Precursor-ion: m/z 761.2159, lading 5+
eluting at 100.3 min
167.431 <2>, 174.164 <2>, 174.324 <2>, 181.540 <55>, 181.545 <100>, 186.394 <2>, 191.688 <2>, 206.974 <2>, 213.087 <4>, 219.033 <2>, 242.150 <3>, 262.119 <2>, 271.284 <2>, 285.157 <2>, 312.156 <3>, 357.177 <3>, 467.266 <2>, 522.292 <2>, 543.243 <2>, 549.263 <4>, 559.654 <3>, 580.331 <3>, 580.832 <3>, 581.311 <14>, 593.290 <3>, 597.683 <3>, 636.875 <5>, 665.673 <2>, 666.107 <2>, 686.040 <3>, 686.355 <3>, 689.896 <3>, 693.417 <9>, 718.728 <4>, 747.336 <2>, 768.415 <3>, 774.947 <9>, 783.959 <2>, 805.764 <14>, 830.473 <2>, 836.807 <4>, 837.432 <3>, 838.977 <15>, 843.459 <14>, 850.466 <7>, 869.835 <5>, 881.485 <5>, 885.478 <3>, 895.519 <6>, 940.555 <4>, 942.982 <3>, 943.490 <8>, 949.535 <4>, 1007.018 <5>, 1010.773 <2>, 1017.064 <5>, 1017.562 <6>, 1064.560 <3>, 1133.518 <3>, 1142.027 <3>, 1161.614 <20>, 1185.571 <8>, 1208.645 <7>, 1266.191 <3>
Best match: none found
Observed mass: 3801.043 Da

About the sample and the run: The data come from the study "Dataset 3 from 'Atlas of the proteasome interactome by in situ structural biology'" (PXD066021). The specimen is from Homo sapiens. The sample: strain: HCT116; material: cells; genotype: RPN11 biotin-TEV tagged knock-in; treatment: in situ SDA UV crosslinking. The peptides come from proteins digested with trypsin. MS/MS acquired on Orbitrap Eclipse.